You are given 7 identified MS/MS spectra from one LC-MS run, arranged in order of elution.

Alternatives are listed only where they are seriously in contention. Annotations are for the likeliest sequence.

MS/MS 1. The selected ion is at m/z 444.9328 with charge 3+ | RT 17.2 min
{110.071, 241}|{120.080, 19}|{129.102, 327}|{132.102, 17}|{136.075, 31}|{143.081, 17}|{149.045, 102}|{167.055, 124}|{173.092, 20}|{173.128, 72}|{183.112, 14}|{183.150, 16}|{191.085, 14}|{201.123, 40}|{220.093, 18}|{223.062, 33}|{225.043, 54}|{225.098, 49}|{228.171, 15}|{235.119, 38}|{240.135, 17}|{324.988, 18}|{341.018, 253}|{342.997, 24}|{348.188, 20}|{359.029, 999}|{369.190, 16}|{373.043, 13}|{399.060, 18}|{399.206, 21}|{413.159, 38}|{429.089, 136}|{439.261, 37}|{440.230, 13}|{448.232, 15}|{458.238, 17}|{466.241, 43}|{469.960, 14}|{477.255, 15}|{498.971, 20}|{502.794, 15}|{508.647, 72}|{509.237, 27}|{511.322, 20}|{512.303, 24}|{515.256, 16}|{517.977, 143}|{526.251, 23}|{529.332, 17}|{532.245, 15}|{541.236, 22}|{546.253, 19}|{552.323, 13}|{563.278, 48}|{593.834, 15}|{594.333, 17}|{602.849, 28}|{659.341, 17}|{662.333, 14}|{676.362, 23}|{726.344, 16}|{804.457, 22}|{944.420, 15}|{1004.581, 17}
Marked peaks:
- 220.093: y2+
- 348.188: y3+
- 563.278: y5+
- 676.362: y6+
- 804.457: y7+
- 1004.581: y9+
- 502.794: y9++
- 552.323: y10++
- 602.849: y11++
- 529.332: b5+
- 458.238: y4-H2O+
- 546.253: y5-NH3+
- 659.341: y6-NH3+
- 594.333: y11-NH3++
- 511.322: b5-H2O+
- 512.303: b5-NH3+
- 439.261: prec-NH3+++
Candidate sequences: {"KTVTVKISQKNS": "highly likely"}

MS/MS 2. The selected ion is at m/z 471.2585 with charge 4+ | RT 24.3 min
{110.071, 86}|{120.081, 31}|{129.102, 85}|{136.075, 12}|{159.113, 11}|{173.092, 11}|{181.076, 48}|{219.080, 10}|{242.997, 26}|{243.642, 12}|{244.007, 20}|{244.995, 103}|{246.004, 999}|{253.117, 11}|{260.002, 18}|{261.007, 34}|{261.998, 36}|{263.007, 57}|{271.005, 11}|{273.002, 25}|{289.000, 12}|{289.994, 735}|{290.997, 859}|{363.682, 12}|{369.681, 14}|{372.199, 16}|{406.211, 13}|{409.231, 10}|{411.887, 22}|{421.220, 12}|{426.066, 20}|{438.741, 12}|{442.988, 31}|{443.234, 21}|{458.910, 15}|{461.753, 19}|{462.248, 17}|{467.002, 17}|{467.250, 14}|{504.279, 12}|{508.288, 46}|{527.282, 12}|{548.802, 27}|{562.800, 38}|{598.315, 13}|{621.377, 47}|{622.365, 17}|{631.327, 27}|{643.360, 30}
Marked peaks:
- 508.288: y4+
- 621.377: y5+
- 643.360: y11++
- 504.279: y13+++
- 372.199: b3+
- 527.282: b9++
- 562.800: b10++
- 631.327: b11++
- 421.220: b11+++
- 548.802: y9-NH3++
- 467.002: prec-NH3++++
- 110.071: H immonium
- 136.075: Y immonium
- 467.250: prec-NH3++++ isotope
Candidate sequences: {"TRNPQTARQAHLYRGI": "highly likely"}

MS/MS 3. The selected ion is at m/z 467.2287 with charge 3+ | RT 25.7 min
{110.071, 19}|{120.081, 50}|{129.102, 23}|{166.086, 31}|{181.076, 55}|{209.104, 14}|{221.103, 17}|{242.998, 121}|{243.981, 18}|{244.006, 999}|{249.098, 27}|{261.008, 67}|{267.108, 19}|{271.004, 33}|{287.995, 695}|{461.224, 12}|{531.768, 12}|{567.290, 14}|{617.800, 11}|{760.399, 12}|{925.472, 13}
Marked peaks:
- 166.086: y1+
- 925.472: y7+
- 531.768: y8++
- 567.290: y9++
- 267.108: b2+
- 617.800: b10++
- 249.098: b2-H2O+
- 461.224: prec-H2O+++
- 110.071: H immonium
- 120.081: F immonium
Candidate sequences: {"EHAHNMRVMKF": "highly likely"}

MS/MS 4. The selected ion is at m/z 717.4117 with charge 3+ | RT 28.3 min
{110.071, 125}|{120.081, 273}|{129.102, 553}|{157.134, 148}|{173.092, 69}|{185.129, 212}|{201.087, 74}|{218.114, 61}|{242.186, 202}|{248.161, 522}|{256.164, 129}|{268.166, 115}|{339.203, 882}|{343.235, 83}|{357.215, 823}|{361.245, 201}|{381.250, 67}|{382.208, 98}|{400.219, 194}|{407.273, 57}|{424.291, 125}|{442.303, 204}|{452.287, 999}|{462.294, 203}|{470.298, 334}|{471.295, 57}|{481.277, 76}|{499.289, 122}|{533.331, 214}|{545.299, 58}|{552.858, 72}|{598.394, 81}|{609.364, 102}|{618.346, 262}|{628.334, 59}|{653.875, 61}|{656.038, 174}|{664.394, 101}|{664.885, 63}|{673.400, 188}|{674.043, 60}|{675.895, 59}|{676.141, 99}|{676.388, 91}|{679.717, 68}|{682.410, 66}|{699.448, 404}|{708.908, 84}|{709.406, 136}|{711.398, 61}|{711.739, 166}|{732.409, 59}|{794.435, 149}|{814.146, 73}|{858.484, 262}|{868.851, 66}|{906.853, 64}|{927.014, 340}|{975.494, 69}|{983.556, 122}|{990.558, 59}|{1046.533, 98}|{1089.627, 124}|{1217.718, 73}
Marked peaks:
- 732.409: y6+
- 975.494: y8+
- 1046.533: y9+
- 794.435: y13++
- 858.484: y14++
- 927.014: y15++
- 618.346: y15+++
- 983.556: y16++
- 656.038: y16+++
- 185.129: b2+
- 552.858: b9++
- 157.134: a2+
- 711.739: prec-NH3+++
- 110.071: H immonium
Candidate sequences: {"ALIHKERKKANEVDRMVL": "highly likely"}

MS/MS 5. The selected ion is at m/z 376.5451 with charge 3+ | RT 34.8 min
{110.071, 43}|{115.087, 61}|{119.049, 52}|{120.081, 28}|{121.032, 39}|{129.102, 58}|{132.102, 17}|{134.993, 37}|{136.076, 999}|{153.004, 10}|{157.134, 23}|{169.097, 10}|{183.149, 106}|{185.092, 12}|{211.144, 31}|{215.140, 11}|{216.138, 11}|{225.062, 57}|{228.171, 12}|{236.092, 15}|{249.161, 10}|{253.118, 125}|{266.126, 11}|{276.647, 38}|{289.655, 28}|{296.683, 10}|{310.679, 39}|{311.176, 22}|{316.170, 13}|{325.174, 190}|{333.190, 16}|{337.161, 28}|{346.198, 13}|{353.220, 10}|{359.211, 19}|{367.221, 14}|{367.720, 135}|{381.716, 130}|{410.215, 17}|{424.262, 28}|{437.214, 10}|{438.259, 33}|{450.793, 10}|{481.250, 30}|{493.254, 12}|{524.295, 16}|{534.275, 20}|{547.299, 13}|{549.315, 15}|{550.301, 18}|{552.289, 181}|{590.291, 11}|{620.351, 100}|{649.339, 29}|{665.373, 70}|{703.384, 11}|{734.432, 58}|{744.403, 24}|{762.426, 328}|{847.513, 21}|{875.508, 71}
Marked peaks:
- 253.118: y2+
- 410.215: b4+
- 481.250: b5+
- 552.289: b6+
- 276.647: b6++
- 649.339: b7+
- 325.174: b7++
- 762.426: b8+
- 381.716: b8++
- 875.508: b9+
- 438.259: b9++
- 534.275: b6-H2O+
- 316.170: b7-H2O++
- 524.295: a6+
- 734.432: a8+
- 847.513: a9+
- 169.097: internal AP
- 183.149: internal PI-CO
- 211.144: internal PI
- 266.126: internal GHA
- 337.161: internal GHAA
- 353.220: internal AAPI
- 110.071: H immonium
- 136.076: Y immonium
Candidate sequences: {"SKGHAAPILYA": "almost certain"}

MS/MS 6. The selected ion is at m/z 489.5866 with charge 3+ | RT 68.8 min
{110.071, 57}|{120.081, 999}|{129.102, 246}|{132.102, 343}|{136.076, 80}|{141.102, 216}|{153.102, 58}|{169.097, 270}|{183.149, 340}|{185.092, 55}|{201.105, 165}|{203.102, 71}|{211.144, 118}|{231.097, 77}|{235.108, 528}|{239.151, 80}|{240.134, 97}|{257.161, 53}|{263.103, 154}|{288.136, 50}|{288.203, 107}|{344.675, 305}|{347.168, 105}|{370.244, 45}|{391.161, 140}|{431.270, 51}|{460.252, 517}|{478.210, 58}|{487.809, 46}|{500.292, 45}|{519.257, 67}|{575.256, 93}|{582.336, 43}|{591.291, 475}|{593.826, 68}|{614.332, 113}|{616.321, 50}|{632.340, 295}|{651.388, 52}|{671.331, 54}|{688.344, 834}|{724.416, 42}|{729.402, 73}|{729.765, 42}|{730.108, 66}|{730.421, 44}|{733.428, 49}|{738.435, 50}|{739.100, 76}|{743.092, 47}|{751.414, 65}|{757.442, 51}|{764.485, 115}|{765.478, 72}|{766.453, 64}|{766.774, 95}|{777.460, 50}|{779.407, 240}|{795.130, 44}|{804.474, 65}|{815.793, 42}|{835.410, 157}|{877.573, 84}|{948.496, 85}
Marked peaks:
- 132.102: y1+
- 288.203: y2+
- 460.252: y4+
- 591.291: y5+
- 688.344: y6+
- 344.675: y6++
- 835.410: y7+
- 948.496: y8+
- 263.103: b2+
- 391.161: b3+
- 519.257: b4+
- 632.340: b5+
- 779.407: b6+
- 593.826: y10-H2O++
- 614.332: b5-H2O+
- 235.108: a2+
- 751.414: a6+
- 257.161: internal QK
- 370.244: internal QKI
- 120.081: F immonium
Candidate sequences: {"DFQKIFPMGDRL": "almost certain"}

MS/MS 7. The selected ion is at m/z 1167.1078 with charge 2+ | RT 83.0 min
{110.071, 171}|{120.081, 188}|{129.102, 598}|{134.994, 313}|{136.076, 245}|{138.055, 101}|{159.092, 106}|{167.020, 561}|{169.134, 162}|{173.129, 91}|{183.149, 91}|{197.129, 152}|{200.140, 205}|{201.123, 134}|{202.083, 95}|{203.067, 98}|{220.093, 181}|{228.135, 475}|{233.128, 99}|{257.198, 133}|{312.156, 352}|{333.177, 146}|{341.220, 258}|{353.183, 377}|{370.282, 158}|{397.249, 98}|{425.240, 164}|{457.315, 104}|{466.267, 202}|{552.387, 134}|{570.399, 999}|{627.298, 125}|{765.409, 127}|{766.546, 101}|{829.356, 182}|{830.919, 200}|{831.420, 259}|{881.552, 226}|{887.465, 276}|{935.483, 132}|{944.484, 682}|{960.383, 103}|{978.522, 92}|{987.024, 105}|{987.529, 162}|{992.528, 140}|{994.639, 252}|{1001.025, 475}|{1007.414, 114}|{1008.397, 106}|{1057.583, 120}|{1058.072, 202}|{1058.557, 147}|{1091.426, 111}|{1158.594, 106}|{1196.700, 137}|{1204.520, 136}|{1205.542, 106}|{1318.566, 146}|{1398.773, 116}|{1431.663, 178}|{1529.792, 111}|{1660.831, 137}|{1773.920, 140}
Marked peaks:
- 220.093: y2+
- 333.177: y3+
- 257.198: b2+
- 370.282: b3+
- 457.315: b4+
- 570.399: b5+
- 881.552: b8+
- 994.639: b9+
- 1196.700: b11+
- 1529.792: b14+
- 1660.831: b15+
- 830.919: b15++
- 1773.920: b16+
- 887.465: b16++
- 944.484: b17++
- 1001.025: b18++
- 202.083: y2-H2O+
- 203.067: y2-NH3+
- 552.387: b5-H2O+
- 1158.594: prec-NH3++
- 169.134: internal PV-CO
- 173.129: internal IS-CO
- 197.129: internal PV
- 200.140: internal LN-CO
- 201.123: internal IS
- 228.135: internal LN
- 312.156: internal PVD
- 341.220: internal LNI
- 397.249: internal SIPV
- 425.240: internal IPVD
- 627.298: internal PVDISD
- 831.420: b15++ isotope
Candidate sequences: {"KKISIPVDISDSDMMLNIINS": "almost certain"}

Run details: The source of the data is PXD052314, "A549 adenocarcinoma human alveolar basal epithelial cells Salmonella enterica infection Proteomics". The study covers Escherichia coli and Homo sapiens. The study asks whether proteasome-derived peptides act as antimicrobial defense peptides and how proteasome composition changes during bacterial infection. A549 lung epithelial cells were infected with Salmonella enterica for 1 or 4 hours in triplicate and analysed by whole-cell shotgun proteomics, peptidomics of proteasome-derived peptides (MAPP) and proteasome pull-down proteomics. Sample details: strain: A549; material: cells. The workflow contained no protease digestion step. Acquired on Orbitrap Exploris 480 with HCD.